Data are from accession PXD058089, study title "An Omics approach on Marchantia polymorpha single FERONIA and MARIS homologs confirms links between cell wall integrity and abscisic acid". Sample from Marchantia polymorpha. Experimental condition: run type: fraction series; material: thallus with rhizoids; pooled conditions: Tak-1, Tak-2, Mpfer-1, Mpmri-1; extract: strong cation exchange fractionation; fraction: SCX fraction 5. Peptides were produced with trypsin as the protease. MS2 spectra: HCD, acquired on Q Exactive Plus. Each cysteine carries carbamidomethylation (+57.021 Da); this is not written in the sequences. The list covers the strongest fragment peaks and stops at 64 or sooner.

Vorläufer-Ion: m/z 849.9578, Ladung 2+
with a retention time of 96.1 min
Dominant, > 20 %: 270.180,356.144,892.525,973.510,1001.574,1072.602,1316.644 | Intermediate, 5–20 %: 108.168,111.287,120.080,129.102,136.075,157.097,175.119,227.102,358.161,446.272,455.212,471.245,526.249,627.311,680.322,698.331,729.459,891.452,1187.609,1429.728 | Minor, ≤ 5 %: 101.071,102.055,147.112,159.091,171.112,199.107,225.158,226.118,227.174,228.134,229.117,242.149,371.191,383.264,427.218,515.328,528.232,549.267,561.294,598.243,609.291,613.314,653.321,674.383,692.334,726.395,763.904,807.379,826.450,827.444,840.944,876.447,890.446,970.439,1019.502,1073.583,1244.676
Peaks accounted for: y1 +R (175.119) | y4 +GLT (446.272) | y5 +D (561.294) | y6 +M (692.334) | y8 +AL (876.447) | y9 +P (973.510) | y11 +DV (1187.609) | y12 +E (1316.644) | y13 +L (1429.728) | b2 +GV (157.097) | b3 +L (270.180) | b4 +L (383.264) | b7 +EDV (726.395) | a2 (129.102) | parent-H2O²⁺ (840.944) | int LED (358.161) | int LLED (471.245) | Imm-E (102.055)
Peptide: GVLLEDVPALMDGLTR
Reliability: near certain
Calculated monoisotopic mass: 1697.9022 Da; Precursor error: -0.7 ppm; Cleavages seen: 10 of 15; From protein: Ferredoxin--nitrite reductase, chloroplastic (Mp_3g24720, A0AAF6B4F9)